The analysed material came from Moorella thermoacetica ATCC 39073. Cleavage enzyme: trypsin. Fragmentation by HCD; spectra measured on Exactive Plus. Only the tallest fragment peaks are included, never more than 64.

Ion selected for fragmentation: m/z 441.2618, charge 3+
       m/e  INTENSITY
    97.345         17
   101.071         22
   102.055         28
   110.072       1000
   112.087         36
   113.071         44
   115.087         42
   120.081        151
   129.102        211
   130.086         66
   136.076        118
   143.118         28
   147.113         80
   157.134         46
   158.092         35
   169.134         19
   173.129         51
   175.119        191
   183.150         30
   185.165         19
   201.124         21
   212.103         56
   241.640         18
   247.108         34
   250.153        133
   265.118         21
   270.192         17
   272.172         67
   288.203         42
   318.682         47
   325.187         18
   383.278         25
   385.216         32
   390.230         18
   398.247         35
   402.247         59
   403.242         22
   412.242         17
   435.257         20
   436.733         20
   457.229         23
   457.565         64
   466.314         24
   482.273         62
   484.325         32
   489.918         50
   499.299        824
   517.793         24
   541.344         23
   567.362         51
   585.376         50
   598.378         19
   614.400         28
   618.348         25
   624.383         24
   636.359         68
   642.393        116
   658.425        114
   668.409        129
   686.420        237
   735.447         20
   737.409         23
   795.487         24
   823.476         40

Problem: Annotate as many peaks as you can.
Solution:
110.072 → Imm-H
499.299 → y4+
686.420 → b6+
175.119 → y1+
250.153 → y4++
668.409 → b6-H2O+
658.425 → a6+
636.359 → y5+
482.273 → y4-NH3+
402.247 → y3+
212.103 → internal PN
567.362 → b5-H2O+
585.376 → b5+
318.682 → y5++
288.203 → y2+
823.476 → b7+
112.087 → Imm-R-NH3
158.092 → y1-NH3+
385.216 → y3-NH3+
484.325 → b4+
383.278 → b3+
517.793 → b9++
466.314 → b4-H2O+
795.487 → a7+
737.409 → y6+
403.242 → b7-H2O++
435.257 → precursor-H2O+++
325.187 → internal PNI
241.640 → y4-NH3++
270.192 → b2+
412.242 → b7++

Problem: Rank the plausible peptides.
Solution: RLLTTTHPNIR, probability 99%